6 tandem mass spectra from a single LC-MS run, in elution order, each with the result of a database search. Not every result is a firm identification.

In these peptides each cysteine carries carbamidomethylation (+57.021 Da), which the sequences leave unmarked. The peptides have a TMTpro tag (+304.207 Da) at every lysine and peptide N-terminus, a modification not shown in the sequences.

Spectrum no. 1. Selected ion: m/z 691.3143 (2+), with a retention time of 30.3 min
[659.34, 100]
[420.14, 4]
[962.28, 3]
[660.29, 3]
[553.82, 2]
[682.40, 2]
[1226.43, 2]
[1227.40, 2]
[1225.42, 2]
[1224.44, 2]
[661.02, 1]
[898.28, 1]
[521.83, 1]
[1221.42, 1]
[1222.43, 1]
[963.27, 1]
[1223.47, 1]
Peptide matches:
1. DGYYM[+15.9949]RPC: 0.40
Peak assignments:
[659.34, 100] [unassigned]
[420.14, 4] [b1]
[962.28, 3] [y7]
[660.29, 3] [unassigned]
[553.82, 2] [b6²⁺]
[682.40, 2] [precursor-H2O²⁺]
[1226.43, 2] [unassigned]
[1227.40, 2] [unassigned]
[1225.42, 2] [unassigned]
[1224.44, 2] [unassigned]
[661.02, 1] [unassigned]
[898.28, 1] [unassigned]
[521.83, 1] [unassigned]
[1221.42, 1] [unassigned]
[1222.43, 1] [unassigned]
[963.27, 1] [y7 isotope]
[1223.47, 1] [unassigned]

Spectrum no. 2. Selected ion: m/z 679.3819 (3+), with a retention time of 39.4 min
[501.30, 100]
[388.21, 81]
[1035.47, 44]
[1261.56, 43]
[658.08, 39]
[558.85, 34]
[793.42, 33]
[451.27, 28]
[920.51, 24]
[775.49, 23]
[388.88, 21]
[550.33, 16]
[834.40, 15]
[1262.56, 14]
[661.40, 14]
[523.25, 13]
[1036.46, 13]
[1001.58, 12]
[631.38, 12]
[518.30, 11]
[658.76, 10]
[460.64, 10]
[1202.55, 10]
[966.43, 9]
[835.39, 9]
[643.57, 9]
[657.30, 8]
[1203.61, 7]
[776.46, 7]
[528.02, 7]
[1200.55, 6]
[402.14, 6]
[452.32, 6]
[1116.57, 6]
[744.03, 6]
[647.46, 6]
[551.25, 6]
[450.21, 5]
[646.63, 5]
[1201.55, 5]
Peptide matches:
1. NR[+0.9840]SSAVDPEPQVK: 0.70
2. N[+0.9840]RSSAVDPEPQVK: 0.15
Peak assignments (top candidate):
[501.30, 100] [y6²⁺]
[388.21, 81] [y4²⁺]
[1035.47, 44] [b7]
[1261.56, 43] [b9]
[658.08, 39] [unassigned]
[558.85, 34] [y7²⁺]
[793.42, 33] [b12²⁺]
[451.27, 28] [y1]
[920.51, 24] [b6]
[775.49, 23] [y4]
[388.88, 21] [unassigned]
[550.33, 16] [y2]
[834.40, 15] [unassigned]
[1262.56, 14] [b9 isotope]
[661.40, 14] [y3-NH3]
[523.25, 13] [unassigned]
[1036.46, 13] [b7 isotope]
[1001.58, 12] [y6]
[631.38, 12] [b9²⁺]
[518.30, 11] [b7²⁺]
[658.76, 10] [unassigned]
[460.64, 10] [b6²⁺]
[1202.55, 10] [unassigned]
[966.43, 9] [unassigned]
[835.39, 9] [unassigned]
[643.57, 9] [unassigned]
[657.30, 8] [unassigned]
[1203.61, 7] [unassigned]
[776.46, 7] [y4 isotope]
[528.02, 7] [unassigned]
[1200.55, 6] [unassigned]
[402.14, 6] [unassigned]
[452.32, 6] [y1 isotope]
[1116.57, 6] [y7]
[744.03, 6] [b11²⁺]
[647.46, 6] [unassigned]
[551.25, 6] [y2 isotope]
[450.21, 5] [unassigned]
[646.63, 5] [unassigned]
[1201.55, 5] [unassigned]

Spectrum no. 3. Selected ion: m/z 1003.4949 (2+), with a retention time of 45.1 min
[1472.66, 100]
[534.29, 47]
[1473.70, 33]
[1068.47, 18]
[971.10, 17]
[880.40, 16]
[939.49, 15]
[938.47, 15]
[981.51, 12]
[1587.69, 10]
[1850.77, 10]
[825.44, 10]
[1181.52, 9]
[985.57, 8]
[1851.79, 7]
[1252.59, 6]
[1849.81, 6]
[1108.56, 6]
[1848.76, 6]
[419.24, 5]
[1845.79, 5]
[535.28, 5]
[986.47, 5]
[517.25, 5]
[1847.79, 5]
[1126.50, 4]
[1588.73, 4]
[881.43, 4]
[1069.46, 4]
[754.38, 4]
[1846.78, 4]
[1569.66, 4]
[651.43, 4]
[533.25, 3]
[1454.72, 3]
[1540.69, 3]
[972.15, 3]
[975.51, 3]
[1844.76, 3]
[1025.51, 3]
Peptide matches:
1. NN[+0.9840]GYAISTPTSEQYR: 0.99
Mass error: +1.9 ppm
Peak assignments:
[1472.66, 100] [y13]
[534.29, 47] [b2]
[1473.70, 33] [y13 isotope]
[1068.47, 18] [y9]
[971.10, 17] [unassigned]
[880.40, 16] [y7]
[939.49, 15] [unassigned]
[938.47, 15] [b6]
[981.51, 12] [y8]
[1587.69, 10] [y14]
[1850.77, 10] [unassigned]
[825.44, 10] [b5]
[1181.52, 9] [y10]
[985.57, 8] [unassigned]
[1851.79, 7] [unassigned]
[1252.59, 6] [y11]
[1849.81, 6] [unassigned]
[1108.56, 6] [b8-H2O]
[1848.76, 6] [unassigned]
[419.24, 5] [b1]
[1845.79, 5] [unassigned]
[535.28, 5] [b2 isotope]
[986.47, 5] [unassigned]
[517.25, 5] [b2-NH3]
[1847.79, 5] [unassigned]
[1126.50, 4] [b8]
[1588.73, 4] [y14 isotope]
[881.43, 4] [y7 isotope]
[1069.46, 4] [y9 isotope]
[754.38, 4] [b4]
[1846.78, 4] [unassigned]
[1569.66, 4] [y14-H2O]
[651.43, 4] [unassigned]
[533.25, 3] [unassigned]
[1454.72, 3] [y13-H2O]
[1540.69, 3] [b12]
[972.15, 3] [unassigned]
[975.51, 3] [unassigned]
[1844.76, 3] [unassigned]
[1025.51, 3] [b7]

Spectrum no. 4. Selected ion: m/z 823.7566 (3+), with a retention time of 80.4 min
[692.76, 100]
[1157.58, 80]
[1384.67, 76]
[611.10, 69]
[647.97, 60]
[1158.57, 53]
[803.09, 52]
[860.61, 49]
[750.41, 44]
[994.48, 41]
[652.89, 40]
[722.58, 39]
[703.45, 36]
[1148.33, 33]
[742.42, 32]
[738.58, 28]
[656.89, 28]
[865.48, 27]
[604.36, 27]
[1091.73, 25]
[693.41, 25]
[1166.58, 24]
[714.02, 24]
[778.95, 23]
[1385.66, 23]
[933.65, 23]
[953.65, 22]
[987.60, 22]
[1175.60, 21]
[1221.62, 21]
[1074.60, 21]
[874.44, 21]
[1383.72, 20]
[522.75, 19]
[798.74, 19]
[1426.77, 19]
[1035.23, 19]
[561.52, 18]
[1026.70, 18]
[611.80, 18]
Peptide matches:
1. LADVLEETHYEN[+0.9840]GEYIIR: 0.99
Mass error: +3.4 ppm
Peak assignments:
[692.76, 100] [unassigned]
[1157.58, 80] [y9]
[1384.67, 76] [unassigned]
[611.10, 69] [unassigned]
[647.97, 60] [y10²⁺]
[1158.57, 53] [y9 isotope]
[803.09, 52] [b11²⁺]
[860.61, 49] [b12²⁺]
[750.41, 44] [y6]
[994.48, 41] [y8]
[652.89, 40] [unassigned]
[722.58, 39] [unassigned]
[703.45, 36] [b4]
[1148.33, 33] [b17²⁺]
[742.42, 32] [unassigned]
[738.58, 28] [b10²⁺]
[656.89, 28] [b9²⁺]
[865.48, 27] [y7]
[604.36, 27] [b3]
[1091.73, 25] [b16²⁺]
[693.41, 25] [y5]
[1166.58, 24] [unassigned]
[714.02, 24] [unassigned]
[778.95, 23] [unassigned]
[1385.66, 23] [unassigned]
[933.65, 23] [y15²⁺]
[953.65, 22] [b14²⁺]
[987.60, 22] [unassigned]
[1175.60, 21] [b8]
[1221.62, 21] [unassigned]
[1074.60, 21] [b7]
[874.44, 21] [unassigned]
[1383.72, 20] [unassigned]
[522.75, 19] [unassigned]
[798.74, 19] [unassigned]
[1426.77, 19] [unassigned]
[1035.23, 19] [b15²⁺]
[561.52, 18] [unassigned]
[1026.70, 18] [y17²⁺]
[611.80, 18] [unassigned]

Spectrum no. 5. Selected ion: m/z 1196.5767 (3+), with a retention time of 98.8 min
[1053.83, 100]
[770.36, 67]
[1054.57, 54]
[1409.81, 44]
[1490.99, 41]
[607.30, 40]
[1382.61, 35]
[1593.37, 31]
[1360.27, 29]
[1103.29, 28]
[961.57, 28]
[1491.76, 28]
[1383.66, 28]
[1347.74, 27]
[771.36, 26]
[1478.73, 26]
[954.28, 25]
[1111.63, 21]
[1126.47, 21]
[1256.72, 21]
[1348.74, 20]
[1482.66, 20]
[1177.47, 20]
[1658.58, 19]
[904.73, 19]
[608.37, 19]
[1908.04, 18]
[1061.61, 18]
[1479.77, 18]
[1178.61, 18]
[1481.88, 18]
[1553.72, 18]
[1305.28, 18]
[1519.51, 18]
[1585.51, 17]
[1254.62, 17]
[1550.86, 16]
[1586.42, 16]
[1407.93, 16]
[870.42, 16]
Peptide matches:
1. VAEDLESEGLMAEEVQAVQQQEVYGMM[+15.9949]PR isolated at M+1: 0.45
2. VAEDLESEGLMAEEVQAVQQQEVYGM[+15.9949]MPR isolated at M+1: 0.30
3. VAEDLESEGLMAEEVQAVQQQEVYGMMP[+15.9949]R isolated at M+1: 0.05
4. VAEDLESEGLMAEEVQAVQ[+0.9840]QQEVYGMM[+15.9949]PR: 0.05
Peak assignments (top candidate):
[1053.83, 100] [b17²⁺]
[770.36, 67] [y6]
[1054.57, 54] [unassigned]
[1409.81, 44] [unassigned]
[1490.99, 41] [b24²⁺]
[607.30, 40] [y5]
[1382.61, 35] [y11]
[1593.37, 31] [unassigned]
[1360.27, 29] [unassigned]
[1103.29, 28] [b18²⁺]
[961.57, 28] [b6]
[1491.76, 28] [unassigned]
[1383.66, 28] [y11 isotope]
[1347.74, 27] [b10]
[771.36, 26] [y6 isotope]
[1478.73, 26] [b11]
[954.28, 25] [b15²⁺]
[1111.63, 21] [y19-H2O²⁺]
[1126.47, 21] [y9]
[1256.72, 21] [unassigned]
[1348.74, 20] [b10 isotope]
[1482.66, 20] [unassigned]
[1177.47, 20] [b8 or y20²⁺]
[1658.58, 19] [b27²⁺]
[904.73, 19] [b14²⁺]
[608.37, 19] [y5 isotope]
[1908.04, 18] [unassigned]
[1061.61, 18] [unassigned]
[1479.77, 18] [b11 isotope]
[1178.61, 18] [unassigned]
[1481.88, 18] [b24-H2O²⁺ or y12]
[1553.72, 18] [unassigned]
[1305.28, 18] [unassigned]
[1519.51, 18] [b25²⁺]
[1585.51, 17] [unassigned]
[1254.62, 17] [y10]
[1550.86, 16] [unassigned]
[1586.42, 16] [unassigned]
[1407.93, 16] [unassigned]
[870.42, 16] [unassigned]

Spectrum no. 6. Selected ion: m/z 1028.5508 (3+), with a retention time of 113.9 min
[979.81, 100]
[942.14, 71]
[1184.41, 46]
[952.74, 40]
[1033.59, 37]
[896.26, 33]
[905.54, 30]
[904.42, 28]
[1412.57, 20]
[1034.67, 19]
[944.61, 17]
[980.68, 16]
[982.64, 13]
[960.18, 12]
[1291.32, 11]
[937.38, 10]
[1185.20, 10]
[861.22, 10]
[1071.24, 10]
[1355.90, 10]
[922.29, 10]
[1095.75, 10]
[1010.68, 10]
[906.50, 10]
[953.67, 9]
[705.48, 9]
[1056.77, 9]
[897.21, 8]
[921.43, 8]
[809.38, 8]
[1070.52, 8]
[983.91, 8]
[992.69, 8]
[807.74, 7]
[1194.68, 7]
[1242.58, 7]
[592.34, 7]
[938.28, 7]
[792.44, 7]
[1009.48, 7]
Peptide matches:
1. ATDLSIQPPSADLEVQAVQVDVELLE: 0.90
Mass error: +1.9 ppm
Peak assignments:
[979.81, 100] [unassigned]
[942.14, 71] [unassigned]
[1184.41, 46] [b20²⁺]
[952.74, 40] [unassigned]
[1033.59, 37] [b7]
[896.26, 33] [unassigned]
[905.54, 30] [b6]
[904.42, 28] [unassigned]
[1412.57, 20] [b24²⁺]
[1034.67, 19] [b7 isotope]
[944.61, 17] [y8]
[980.68, 16] [unassigned]
[982.64, 13] [unassigned]
[960.18, 12] [unassigned]
[1291.32, 11] [b22²⁺]
[937.38, 10] [unassigned]
[1185.20, 10] [unassigned]
[861.22, 10] [unassigned]
[1071.24, 10] [unassigned]
[1355.90, 10] [b23²⁺]
[922.29, 10] [unassigned]
[1095.75, 10] [unassigned]
[1010.68, 10] [unassigned]
[906.50, 10] [b6 isotope]
[953.67, 9] [unassigned]
[705.48, 9] [b4]
[1056.77, 9] [unassigned]
[897.21, 8] [unassigned]
[921.43, 8] [b15²⁺]
[809.38, 8] [unassigned]
[1070.52, 8] [b18²⁺]
[983.91, 8] [unassigned]
[992.69, 8] [unassigned]
[807.74, 7] [b13²⁺]
[1194.68, 7] [unassigned]
[1242.58, 7] [y11]
[592.34, 7] [b3]
[938.28, 7] [unassigned]
[792.44, 7] [b5]
[1009.48, 7] [unassigned]

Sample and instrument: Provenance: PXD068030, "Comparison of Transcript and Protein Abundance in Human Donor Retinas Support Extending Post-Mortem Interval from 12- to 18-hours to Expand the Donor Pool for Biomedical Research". The biological source of the sample is Homo sapiens. Recorded for this sample: material: retina (macular punch inferior to fovea); mixed in multiplex: post-mortem interval 12 h and 18 h, 7 donors; fraction: high pH fraction 20% acetonitrile. The protein sample was treated with trypsin for digestion. The instrument in this experiment was Orbitrap Eclipse; ions were fragmented by CID. Low-resolution MS/MS; allow 0.5 m/z on fragment masses.